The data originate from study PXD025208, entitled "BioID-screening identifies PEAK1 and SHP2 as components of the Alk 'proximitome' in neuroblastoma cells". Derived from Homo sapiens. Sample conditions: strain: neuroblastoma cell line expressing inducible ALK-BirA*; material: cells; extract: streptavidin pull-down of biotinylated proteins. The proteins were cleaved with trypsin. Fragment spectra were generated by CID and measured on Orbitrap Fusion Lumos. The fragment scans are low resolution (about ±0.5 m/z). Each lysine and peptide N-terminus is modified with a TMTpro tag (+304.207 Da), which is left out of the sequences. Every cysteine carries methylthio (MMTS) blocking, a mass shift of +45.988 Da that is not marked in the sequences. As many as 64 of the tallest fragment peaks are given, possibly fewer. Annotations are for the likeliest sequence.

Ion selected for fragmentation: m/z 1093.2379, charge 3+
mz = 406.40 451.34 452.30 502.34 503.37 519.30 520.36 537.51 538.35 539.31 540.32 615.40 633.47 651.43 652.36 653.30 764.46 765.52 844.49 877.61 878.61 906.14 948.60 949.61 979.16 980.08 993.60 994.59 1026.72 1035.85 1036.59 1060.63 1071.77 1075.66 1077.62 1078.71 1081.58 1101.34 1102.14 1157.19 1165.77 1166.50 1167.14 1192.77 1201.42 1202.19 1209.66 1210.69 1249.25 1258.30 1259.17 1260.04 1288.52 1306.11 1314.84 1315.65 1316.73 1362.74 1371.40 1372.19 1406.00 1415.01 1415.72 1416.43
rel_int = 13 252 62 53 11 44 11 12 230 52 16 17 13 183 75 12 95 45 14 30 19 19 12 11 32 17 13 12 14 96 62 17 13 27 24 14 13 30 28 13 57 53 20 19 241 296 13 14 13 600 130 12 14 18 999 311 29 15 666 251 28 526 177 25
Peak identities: 451.34 y1, 452.30 y1 isotope, 502.34 b2-17, 503.37 b2-17 isotope, 519.30 b2, 520.36 b2 isotope, 538.35 y2, 651.43 y3, 652.36 y3 isotope, 764.46 y4, 765.52 y4 isotope, 877.61 y5, 878.61 y5 isotope, 979.16 b14^2+, 1035.85 b15^2+, 1077.62 y7, 1078.71 y7 isotope, 1165.77 b17^2+, 1201.42 b18^2+
Leading candidate: TLPEVCSEQDELDFLMEALIISK
Confidence: 99%
Modifications: only the fixed ones; Calculated monoisotopic mass: 3276.6829 Da; Error: +2.7 ppm; Intensity explained: 25%; Backbone bonds with an ion: 10 of 22; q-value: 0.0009; From protein: ALK tyrosine kinase receptor (ALK, Q9UM73); Residues: 1151-1173; Precursor neutral mass: 3276.692 Da; Order not shown by the fragments: T1-L2, P3-F14